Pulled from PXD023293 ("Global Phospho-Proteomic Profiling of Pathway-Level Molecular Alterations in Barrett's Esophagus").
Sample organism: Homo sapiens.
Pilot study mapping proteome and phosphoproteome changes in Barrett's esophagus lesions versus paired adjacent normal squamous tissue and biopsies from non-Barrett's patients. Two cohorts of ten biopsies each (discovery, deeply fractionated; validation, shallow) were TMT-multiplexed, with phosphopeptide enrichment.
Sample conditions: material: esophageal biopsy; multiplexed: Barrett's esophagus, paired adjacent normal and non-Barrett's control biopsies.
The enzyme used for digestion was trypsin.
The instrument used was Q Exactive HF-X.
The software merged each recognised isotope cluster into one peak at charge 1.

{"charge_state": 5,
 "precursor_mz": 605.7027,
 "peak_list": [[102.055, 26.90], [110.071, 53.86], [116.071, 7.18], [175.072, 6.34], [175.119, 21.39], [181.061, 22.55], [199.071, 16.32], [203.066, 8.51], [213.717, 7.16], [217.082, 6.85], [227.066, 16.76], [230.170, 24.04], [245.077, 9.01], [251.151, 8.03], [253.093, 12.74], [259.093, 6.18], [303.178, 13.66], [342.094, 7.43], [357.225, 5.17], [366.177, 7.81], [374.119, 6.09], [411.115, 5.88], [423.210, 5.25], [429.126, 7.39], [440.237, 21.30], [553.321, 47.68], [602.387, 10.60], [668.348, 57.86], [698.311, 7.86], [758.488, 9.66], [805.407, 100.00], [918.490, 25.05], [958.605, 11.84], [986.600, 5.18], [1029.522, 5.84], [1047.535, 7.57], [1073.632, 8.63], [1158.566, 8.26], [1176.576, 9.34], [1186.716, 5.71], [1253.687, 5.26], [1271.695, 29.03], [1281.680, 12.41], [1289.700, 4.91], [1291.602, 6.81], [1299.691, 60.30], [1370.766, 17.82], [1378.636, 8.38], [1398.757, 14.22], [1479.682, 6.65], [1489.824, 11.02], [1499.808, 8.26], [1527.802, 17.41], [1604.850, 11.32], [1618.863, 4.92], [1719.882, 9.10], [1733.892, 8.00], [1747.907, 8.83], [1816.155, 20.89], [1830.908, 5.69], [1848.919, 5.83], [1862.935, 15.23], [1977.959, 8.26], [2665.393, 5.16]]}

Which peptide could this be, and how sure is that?
EDDSIRPFK(tmt)VETSDEEIHDLHQR, probability 0.99

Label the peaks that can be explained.
y6 at 805.41, b9-H2O at 1299.69, y5 at 668.35, imm H at 110.07, y4 at 553.32, a1 at 102.06, y7 at 918.49, intact tag at 230.17, y1 at 175.12, y3 at 440.24, b11-H2O at 1527.80, b2-H2O at 227.07, b10-H2O at 1398.76, y2 at 303.18, internal-HD at 253.09, internal-PFK(tmt) at 602.39, internal-RPFK(tmt) at 758.49, y9 at 1176.58, b2 at 245.08, internal-DS at 203.07, y11 at 1378.64, y9-H2O at 1158.57, b15 at 1977.96, internal-IH at 251.15, b13 at 1733.89, b6-H2O at 698.31, internal-IHD at 366.18, y8 at 1047.54, b3-H2O at 342.09, b4-H2O at 429.13, a2 at 217.08, y10 at 1291.60, y12 at 1479.68, internal-DS-CO at 175.07, internal-EE at 259.09, internal-DEE at 374.12, y8-H2O at 1029.52, b14 at 1848.92, b14-H2O at 1830.91, y3-NH3 at 423.21, internal-SIR at 357.23, y20 at 2665.39

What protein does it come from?
Epoxide hydrolase 1 (EPHX1, P07099), residues 44 to 66.

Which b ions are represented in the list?
b2, b13, b14 and b15.